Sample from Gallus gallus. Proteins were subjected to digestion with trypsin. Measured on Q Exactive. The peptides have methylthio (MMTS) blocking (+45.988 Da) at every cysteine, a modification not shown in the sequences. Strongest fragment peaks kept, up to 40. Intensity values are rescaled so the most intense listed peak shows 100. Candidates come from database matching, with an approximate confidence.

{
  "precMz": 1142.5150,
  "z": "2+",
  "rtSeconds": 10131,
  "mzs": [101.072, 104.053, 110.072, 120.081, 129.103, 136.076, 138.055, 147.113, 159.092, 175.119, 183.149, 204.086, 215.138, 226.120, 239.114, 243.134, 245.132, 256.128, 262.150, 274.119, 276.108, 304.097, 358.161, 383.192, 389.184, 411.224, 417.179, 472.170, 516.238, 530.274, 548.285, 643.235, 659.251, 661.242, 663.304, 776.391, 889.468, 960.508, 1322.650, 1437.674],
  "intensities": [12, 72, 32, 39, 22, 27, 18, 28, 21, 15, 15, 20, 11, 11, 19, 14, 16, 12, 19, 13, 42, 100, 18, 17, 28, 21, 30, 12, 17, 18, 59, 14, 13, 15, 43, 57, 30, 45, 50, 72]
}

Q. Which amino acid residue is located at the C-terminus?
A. Lysine, symbol K.

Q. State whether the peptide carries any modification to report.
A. Yes, record deamidation on N1.

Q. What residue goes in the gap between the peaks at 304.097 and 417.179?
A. The two peaks differ by 113.082; this matches leucine or isoleucine (L/I), residue mass 113.084.

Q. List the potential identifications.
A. N[+0.9840]GMIEDWDSFQAILDHTYK
ID confidence: fairly high

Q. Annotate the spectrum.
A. 304.097 -> b3 | 104.053 -> Imm-M | 1437.674 -> y12 | 548.285 -> y4 | 776.391 -> y6 | 1322.650 -> y11 | 960.508 -> y8 | 663.304 -> y5 | 120.081 -> Imm-F | 110.072 -> Imm-H | 889.468 -> y7 | 417.179 -> b4 | 147.113 -> y1 | 389.184 -> a4 | 136.076 -> Imm-Y | 129.103 -> y1-H2O | 411.224 -> y3 | 159.092 -> Imm-W | 239.114 -> int(HT) | 358.161 -> int(IED) | 530.274 -> y4-H2O | 245.132 -> int(MI) | 661.242 -> b6 | 643.235 -> b6-H2O | 243.134 -> int(IE) | 101.072 -> Imm-Q | 215.138 -> int(IE-CO)